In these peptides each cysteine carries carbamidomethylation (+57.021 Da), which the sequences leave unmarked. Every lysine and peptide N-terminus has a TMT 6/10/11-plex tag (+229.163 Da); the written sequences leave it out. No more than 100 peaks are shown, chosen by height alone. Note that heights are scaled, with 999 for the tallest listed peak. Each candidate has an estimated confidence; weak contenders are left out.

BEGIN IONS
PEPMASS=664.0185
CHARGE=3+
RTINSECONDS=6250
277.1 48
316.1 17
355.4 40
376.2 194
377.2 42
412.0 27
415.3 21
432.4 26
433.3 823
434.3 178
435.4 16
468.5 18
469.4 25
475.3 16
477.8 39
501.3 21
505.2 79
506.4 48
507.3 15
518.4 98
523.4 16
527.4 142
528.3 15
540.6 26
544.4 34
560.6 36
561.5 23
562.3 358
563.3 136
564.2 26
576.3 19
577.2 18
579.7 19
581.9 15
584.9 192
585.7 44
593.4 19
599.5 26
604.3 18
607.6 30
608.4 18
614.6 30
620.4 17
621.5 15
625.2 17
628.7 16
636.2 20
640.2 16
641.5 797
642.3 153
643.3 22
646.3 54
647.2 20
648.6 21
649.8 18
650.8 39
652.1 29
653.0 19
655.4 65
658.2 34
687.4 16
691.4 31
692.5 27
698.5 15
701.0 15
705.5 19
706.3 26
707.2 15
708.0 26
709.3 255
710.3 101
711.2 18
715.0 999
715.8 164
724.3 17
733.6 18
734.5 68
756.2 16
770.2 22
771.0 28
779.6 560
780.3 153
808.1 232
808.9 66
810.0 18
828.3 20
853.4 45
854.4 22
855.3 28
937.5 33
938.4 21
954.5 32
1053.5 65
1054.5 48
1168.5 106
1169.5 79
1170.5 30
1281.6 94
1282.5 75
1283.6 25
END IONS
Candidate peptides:
  TDMFQ[+0.9840]TVDLFEGK (99%)
Mods: deamidation on Q5; Theoretical neutral mass: 1989.0171 Da; Share of listed intensity explained: 72%; Cleavages seen: 8 of 12; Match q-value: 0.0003; Source protein: Transgelin (TAGLN, Q01995); Protein positions: 109-121; Organism: Homo sapiens; Precursor neutral mass: 1989.034 Da
Fragment ions: y1 = 376.2 | y1 iso1 = 377.2 | y2 = 433.3 | y2 iso1 = 434.3 | b6²⁺ = 477.8 | b7-H2O²⁺ = 518.4 | b7²⁺ = 527.4 | y3-H2O = 544.4 | y3 = 562.3 | y3 iso1 = 563.3 | b8²⁺ = 584.9 | b9²⁺ = 641.5 | y4-H2O = 691.4 | y4 = 709.3 | y4 iso1 = 710.3 | b10²⁺ = 715.0 | b11²⁺ = 779.6 | b12²⁺ = 808.1 | b5 = 853.4 | b5 iso1 = 854.4 | y6 = 937.5 | y6 iso1 = 938.4 | b6 = 954.5 | b7 = 1053.5 | b7 iso1 = 1054.5 | b8 = 1168.5 | b8 iso1 = 1169.5 | b9 = 1281.6 | b9 iso1 = 1282.5

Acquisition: The sample was prepared from Homo sapiens. Sample conditions: material: formalin-fixed paraffin-embedded tumour tissue; clinical group: soft tissue sarcoma; mixed: 10 sarcoma patient samples plus pooled reference; fraction: high-pH fraction 05. The protease used was trypsin. Instrument: Orbitrap Fusion Lumos, CID. The fragment scans are low resolution (about ±0.5 m/z).